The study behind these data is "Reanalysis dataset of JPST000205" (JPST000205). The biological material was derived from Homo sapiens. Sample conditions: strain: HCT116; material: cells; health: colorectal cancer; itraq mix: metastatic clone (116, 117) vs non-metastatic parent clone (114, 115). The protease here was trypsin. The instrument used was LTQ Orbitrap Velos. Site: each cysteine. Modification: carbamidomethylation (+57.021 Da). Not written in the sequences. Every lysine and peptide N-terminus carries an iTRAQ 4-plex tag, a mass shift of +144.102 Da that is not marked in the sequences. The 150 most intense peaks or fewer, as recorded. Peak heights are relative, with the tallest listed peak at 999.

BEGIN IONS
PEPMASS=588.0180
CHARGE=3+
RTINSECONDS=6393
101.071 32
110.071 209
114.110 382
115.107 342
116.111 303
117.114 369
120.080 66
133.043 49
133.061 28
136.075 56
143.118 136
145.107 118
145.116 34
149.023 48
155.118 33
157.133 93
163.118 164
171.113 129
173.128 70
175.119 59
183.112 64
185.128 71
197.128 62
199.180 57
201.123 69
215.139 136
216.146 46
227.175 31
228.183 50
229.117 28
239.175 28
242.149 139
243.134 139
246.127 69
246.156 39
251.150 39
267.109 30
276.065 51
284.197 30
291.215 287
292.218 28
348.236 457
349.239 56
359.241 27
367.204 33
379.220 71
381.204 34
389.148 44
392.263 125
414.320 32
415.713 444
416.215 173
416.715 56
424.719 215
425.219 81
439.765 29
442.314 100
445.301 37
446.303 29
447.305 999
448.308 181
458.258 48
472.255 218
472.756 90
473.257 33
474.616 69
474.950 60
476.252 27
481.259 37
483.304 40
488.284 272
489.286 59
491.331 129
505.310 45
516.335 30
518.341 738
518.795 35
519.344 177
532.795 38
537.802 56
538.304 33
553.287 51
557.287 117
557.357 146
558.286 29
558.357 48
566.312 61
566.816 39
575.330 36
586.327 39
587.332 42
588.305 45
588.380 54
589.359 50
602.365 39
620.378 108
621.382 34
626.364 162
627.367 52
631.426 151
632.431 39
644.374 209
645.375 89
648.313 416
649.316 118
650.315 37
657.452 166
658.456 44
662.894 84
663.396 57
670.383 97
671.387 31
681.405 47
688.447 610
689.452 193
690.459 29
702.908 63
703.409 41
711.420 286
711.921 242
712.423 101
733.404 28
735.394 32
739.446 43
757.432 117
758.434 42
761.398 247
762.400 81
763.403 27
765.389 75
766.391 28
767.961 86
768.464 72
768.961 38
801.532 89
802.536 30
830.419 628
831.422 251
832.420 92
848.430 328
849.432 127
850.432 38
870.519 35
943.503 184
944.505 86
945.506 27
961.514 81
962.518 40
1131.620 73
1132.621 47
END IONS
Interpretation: TIECISLIGLAVGK
How sure: confident, 99%
Theoretical neutral mass: 1761.0314 Da
Precursor error: +0.4 ppm
Bonds covered: 13 of 13
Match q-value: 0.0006
Protein: Importin-5 (IPO5, O00410)
Location: 557-570
Neutral mass: 1761.032 Da
Order not shown by the fragments: none
Peak identities:
ion	m/z
y3	447.31
y4	518.34
b6-H2O	830.42
y6	688.45
y2	348.24
b4	648.31
tag reporter	114.11
tag reporter	117.11
tag reporter	115.11
b6	848.43
tag reporter	116.11
y1	291.22
b3	488.28
b6-H2O 13C	831.42
b5	761.40
y6 13C	689.45
b7-H2O	943.50
y3 13C	448.31
y4 13C	519.34
y5	631.43
int(IE)	243.13
int(GLA)	242.15
int(IE-CO)	215.14
int(IG-CO)	143.12
int(IG)	171.11
b6 13C	849.43
b4 13C	649.32
int(LA-CO)	157.13
b6-H2O 13C2	832.42
y7	801.53
b7-H2O 13C	944.51
b5 13C	762.40
b7	961.51
b9	1131.62
int(LA)	185.13
int(IS-CO)	173.13
int(IS)	201.12
int(IS-H2O)	183.11
b3 13C	489.29
int(LI-CO)	199.18
y2 13C	349.24
imm(C(cam))	133.04
b9 13C	1132.62
b7 13C	962.52
b1	246.16
y5 13C	632.43
b6 13C2	850.43
b4 13C2	650.32
int(LI)	227.18
int(LIG)	284.20
y7 13C	802.54
y6 13C2	690.46
y1 13C	292.22
a5	733.40
b2	359.24
b5 13C2	763.40
b7-H2O 13C2	945.51